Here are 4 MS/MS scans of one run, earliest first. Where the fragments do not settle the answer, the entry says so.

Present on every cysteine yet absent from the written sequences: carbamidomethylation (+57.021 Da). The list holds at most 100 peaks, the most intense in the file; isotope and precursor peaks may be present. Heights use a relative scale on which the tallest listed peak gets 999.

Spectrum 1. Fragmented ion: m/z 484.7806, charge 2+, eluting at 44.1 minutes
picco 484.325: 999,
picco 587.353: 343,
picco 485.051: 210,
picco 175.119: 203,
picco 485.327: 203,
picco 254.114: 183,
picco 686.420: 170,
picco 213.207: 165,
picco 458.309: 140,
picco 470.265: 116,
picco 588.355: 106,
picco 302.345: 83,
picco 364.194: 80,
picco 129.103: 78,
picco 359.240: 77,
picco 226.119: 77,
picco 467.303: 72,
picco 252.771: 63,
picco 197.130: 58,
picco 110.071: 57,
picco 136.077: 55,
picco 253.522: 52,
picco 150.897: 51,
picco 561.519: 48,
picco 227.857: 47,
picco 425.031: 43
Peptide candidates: unassigned

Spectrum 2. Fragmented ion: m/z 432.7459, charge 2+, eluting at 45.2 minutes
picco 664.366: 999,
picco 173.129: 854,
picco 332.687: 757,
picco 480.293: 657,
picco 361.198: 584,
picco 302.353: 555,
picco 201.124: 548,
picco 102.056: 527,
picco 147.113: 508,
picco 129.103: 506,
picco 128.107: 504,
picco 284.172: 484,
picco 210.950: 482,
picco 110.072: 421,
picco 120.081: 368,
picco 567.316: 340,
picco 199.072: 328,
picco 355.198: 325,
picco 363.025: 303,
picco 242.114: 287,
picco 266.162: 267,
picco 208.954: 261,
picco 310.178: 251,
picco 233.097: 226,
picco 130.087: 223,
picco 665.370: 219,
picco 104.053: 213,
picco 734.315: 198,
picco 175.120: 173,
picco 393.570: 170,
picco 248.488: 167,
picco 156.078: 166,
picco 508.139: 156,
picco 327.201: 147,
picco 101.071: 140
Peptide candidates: {"VTPGSLYK": "probable, 85%"}
Monoisotopic mass: 863.4753 Da; Bonds covered: 5 of 7; From protein: Small ribosomal subunit protein mS29 (RSM23, Q01163); Taxon: Saccharomyces cerevisiae; Order not fixed by the main ion series: V1-T2, S5-L6
Fragment ions: 147.113: y1 +K, 310.178: y2 +Y, 567.316: y5 +GSL, 664.366: y6 +P, 332.687: y6^2, 201.124: b2 +VT, 355.198: b4 +PG, 129.103: y1-H2O, 130.087: y1-NH3, 173.129: a2, 327.201: a4, 242.114: internal-PGS, 665.370: y6 M+1

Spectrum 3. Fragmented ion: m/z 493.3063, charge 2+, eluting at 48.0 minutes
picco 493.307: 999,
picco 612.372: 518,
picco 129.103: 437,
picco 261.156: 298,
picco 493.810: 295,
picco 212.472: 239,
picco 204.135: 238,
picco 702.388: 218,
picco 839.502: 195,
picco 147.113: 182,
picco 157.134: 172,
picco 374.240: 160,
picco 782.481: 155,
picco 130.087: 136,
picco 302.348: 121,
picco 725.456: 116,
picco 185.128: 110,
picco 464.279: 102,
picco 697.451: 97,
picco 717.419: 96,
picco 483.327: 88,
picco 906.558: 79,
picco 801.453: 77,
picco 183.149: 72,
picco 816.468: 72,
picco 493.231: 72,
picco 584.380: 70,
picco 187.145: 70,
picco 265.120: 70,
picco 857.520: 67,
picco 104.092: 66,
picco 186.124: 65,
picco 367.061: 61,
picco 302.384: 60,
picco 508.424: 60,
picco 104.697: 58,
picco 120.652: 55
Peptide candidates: {"AKALDLLNK": "possible, 40%"}
Fragment ions: 147.113: y1 +K, 261.156: y2 +N, 374.240: y3 +L, 612.372: b6, 725.456: b7 +L, 839.502: b8 +N, 129.103: y1-H2O, 130.087: y1-NH3, 584.380: a6, 493.307: precursor^2, 493.810: precursor^2 M+1

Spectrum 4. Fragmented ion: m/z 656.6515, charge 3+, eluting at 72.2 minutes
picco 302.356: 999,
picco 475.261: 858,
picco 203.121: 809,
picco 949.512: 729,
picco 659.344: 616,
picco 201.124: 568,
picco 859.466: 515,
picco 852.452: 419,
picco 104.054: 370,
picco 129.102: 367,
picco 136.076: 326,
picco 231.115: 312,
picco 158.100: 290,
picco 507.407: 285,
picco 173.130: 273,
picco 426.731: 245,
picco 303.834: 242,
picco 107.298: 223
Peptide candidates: {"MVDEKFTEESINEQIR": "possible, 60%"}
Fragment ions: 659.344: y5, 859.466: y7 +SI, 231.115: b2 +MV, 203.121: a2, 104.054: imm M

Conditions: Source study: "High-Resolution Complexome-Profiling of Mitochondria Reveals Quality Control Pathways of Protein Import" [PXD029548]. This sample is of Saccharomyces cerevisiae origin. Sample conditions: material: isolated mitochondria; extract: digitonin-solubilised protein complexes, blue native gel slice; fraction: gel slice 113. The digesting enzyme was trypsin. Run on Orbitrap Exploris 480.